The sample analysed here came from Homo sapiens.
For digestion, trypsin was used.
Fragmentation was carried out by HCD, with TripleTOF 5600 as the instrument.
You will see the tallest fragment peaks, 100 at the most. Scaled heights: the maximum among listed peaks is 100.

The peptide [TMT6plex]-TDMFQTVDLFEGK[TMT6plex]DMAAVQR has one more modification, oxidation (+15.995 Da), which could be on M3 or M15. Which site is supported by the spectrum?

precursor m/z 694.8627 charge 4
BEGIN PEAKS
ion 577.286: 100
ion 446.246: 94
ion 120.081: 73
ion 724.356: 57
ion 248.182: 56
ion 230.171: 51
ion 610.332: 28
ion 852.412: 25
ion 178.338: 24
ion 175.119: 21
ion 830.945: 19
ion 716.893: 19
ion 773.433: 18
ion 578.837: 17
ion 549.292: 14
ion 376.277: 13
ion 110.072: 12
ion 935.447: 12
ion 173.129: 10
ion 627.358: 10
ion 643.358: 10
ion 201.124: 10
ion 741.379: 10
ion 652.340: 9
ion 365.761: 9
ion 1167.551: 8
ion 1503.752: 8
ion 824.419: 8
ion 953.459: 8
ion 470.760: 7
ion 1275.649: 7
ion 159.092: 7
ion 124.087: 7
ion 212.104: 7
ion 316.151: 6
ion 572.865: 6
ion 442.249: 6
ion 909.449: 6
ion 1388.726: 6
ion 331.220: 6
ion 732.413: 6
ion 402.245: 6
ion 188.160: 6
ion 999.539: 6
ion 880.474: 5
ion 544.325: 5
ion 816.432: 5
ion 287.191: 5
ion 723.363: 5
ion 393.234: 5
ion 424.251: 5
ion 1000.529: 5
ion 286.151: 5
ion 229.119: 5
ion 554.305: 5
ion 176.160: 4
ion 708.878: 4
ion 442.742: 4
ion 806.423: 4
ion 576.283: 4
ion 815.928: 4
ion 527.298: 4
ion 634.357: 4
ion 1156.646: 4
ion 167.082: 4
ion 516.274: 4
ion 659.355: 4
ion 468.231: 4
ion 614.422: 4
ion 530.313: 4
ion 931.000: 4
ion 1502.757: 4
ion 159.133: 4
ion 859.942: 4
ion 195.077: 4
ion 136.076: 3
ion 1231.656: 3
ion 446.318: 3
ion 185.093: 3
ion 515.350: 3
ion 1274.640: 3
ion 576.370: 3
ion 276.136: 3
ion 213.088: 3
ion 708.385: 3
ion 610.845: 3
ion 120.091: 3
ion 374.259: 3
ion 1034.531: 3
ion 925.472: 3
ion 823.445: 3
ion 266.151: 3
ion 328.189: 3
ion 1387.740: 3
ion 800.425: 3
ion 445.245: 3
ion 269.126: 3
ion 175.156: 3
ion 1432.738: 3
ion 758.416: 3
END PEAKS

Supporting ion data: b3 at 577.286, b4 at 724.356 and b5 at 852.412. Fit: M15, not M3. The modified residue is M15: [TMT6plex]-TDMFQTVDLFEGK[TMT6plex]DM[Oxidation]AAVQR.

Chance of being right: 90%
Labelled peaks: y1 = 175.119 | y3 = 402.245 | y5 = 544.325 | y9(2+) = 610.845 | b1 = 331.220 | b2 = 446.246 | b3 = 577.286 | b4 = 724.356 | b5 = 852.412 | b6 = 953.459 | b8 = 1167.551 | y2-NH3 = 286.151 | y5-NH3 = 527.298 | y6-CH4SO = 627.358 | y9-CH4SO(2+) = 578.837 | b6-H2O = 935.447 | b7-H2O = 1034.531 | a3 = 549.292 | a5 = 824.419 | a6 = 925.472 | internal TV-CO = 173.129 | internal TV = 201.124 | internal DL = 229.119 | internal FQ = 276.136 | internal TVD = 316.151 | internal VDL = 328.189 | internal GK[TMT6plex]D = 530.313 | internal EGK[TMT6plex]D = 659.355 | imm. F = 120.081 | whole tag = 230.171